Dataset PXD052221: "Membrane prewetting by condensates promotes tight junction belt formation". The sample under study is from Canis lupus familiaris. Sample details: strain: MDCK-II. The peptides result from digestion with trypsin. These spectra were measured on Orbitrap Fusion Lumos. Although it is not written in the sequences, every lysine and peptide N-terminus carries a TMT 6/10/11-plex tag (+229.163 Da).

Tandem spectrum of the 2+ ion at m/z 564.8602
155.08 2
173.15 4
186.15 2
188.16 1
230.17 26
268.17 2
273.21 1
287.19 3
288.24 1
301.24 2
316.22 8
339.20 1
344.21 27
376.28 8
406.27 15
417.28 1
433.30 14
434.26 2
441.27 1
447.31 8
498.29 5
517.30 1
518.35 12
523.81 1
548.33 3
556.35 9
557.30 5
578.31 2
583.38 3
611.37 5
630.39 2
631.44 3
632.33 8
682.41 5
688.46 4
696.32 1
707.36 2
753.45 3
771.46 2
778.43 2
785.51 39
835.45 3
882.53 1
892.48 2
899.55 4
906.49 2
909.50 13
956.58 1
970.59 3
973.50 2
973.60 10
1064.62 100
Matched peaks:
- 376.28: y1 +K
- 447.31: y2 +A
- 518.35: y3 +A
- 631.44: y4 +I
- 316.22: y4^2+
- 688.46: y5 +G
- 785.51: y6 +P
- 344.21: b1 +N
- 441.27: b2 +P
- 498.29: b3 +G
- 611.37: b4 +I
- 682.41: b5 +A
- 753.45: b6 +A
- 583.38: a4
- 556.35: precursor-NH3^2+
- 268.17: int PGI
- 339.20: int PGIA
- 230.17: intact tag
Possible identities:
#1 NPGIAAK 99%
Mods: only the fixed ones
Calculated mass: 1127.7068 Da
Precursor error: -0.9 ppm
Matched intensity: 43%
Backbone bonds with an ion: 6 of 6
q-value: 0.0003
Observed mass: 1127.706 Da